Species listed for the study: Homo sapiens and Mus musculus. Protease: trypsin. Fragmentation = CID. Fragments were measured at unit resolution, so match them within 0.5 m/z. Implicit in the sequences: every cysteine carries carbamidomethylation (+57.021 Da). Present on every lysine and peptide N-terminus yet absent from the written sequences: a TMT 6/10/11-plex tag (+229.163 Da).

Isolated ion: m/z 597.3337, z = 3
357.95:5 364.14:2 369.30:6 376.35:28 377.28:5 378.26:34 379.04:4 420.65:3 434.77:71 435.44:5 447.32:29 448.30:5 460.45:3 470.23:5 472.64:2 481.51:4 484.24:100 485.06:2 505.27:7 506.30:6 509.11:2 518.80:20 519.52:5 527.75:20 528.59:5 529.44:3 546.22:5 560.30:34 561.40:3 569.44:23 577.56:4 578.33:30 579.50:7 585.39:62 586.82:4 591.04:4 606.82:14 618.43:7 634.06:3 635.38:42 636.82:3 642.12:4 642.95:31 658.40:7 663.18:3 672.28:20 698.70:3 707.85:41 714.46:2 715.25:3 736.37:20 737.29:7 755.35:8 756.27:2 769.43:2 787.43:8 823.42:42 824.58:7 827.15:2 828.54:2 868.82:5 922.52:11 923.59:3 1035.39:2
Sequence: TEASHLVSTGMAK
Probability: 0.99
Close rivals: none in contention
Chemical formula: C71[13C]8H134N18[15N]2O24S
Monoisotopic mass: 1788.9810 Da
Precursor error: -0.9 ppm
Explained intensity: 72%
Cleavages seen: 9 of 12
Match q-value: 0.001
Protein match: Uncharacterized protein (Apol8, Q8BZ78)
Taxon: Mus musculus
Residues whose order the peaks leave open: T1-S4
Fragment ions:
357.95 5 none
364.14 2 none
369.30 6 none
376.35 28 y1
377.28 5 y1 isotope
378.26 34 b5++
379.04 4 none
420.65 3 none
434.77 71 b6++
435.44 5 none
447.32 29 y2
448.30 5 y2 isotope
460.45 3 none
470.23 5 none
472.64 2 none
481.51 4 none
484.24 100 b7++
485.06 2 none
505.27 7 none
506.30 6 none
509.11 2 none
518.80 20 y8++ or b8-H2O++
519.52 5 none
527.75 20 b8++
528.59 5 none
529.44 3 none
546.22 5 none
560.30 34 y3-H2O
561.40 3 none
569.44 23 b9-H2O++
577.56 4 none
578.33 30 y3
579.50 7 y3 isotope
585.39 62 none
586.82 4 y9++
591.04 4 none
606.82 14 b10++
618.43 7 none
634.06 3 none
635.38 42 y4
636.82 3 none
642.12 4 none
642.95 31 none
658.40 7 none
663.18 3 none
672.28 20 b11++
698.70 3 none
707.85 41 b12++
714.46 2 none
715.25 3 none
736.37 20 y5
737.29 7 none
755.35 8 b5
756.27 2 b5 isotope
769.43 2 none
787.43 8 none
823.42 42 y6
824.58 7 y6 isotope
827.15 2 none
828.54 2 none
868.82 5 none
922.52 11 y7
923.59 3 y7 isotope
1035.39 2 none